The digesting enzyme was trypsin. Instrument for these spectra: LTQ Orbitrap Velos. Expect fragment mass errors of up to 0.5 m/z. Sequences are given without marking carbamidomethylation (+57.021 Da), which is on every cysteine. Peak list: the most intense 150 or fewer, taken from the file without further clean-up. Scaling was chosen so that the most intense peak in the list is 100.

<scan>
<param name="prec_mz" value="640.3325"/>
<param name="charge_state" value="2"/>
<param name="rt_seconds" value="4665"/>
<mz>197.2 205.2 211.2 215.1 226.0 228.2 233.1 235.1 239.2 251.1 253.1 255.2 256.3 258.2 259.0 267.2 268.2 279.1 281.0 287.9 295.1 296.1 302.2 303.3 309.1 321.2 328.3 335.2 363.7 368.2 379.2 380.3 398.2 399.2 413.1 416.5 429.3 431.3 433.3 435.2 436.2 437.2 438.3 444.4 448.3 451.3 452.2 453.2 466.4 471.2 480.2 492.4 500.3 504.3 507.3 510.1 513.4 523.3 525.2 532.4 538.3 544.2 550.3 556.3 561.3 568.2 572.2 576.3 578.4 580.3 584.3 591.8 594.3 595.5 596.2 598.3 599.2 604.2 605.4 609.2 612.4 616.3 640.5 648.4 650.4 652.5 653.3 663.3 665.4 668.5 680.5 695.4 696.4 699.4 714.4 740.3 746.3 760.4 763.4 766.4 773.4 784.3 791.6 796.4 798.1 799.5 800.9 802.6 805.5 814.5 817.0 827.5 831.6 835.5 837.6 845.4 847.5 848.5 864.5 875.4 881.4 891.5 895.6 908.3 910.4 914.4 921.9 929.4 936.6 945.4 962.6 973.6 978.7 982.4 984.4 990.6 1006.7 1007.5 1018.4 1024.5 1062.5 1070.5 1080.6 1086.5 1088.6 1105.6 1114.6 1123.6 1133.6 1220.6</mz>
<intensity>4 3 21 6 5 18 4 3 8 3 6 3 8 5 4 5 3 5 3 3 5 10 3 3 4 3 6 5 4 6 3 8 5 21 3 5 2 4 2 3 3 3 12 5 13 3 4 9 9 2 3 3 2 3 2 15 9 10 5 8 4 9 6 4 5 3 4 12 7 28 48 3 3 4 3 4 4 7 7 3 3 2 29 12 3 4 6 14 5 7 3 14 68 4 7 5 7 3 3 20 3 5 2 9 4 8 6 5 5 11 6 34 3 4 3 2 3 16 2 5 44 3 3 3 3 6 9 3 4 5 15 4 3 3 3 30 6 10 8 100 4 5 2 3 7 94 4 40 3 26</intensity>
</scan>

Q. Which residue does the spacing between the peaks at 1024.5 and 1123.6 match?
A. Measured gap 99.1 versus residue mass 99.1: a match to valine (V).

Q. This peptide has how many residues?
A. Number of residues: 10.

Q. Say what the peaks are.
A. y3 +YDR 453.2; y4 +M 584.3; y6 +TE 814.5; y8 +PL 1024.5; y9 +V 1123.6; b2 +RV 256.3; b4 +PL 466.4; b6 +TE 696.4; b7 +M 827.5; b8 +Y 990.6; b9 +D 1105.6; y3-18 435.2; y3-17 436.2; y5-18 695.4; y6-18 796.4; y7-17 910.4; y8-17 1007.5; b2-17 239.2; b3-18 335.2; b4-18 448.3; a2 228.2; a4 438.3

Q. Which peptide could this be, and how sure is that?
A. {"RVPLTEMYDR": 0.99}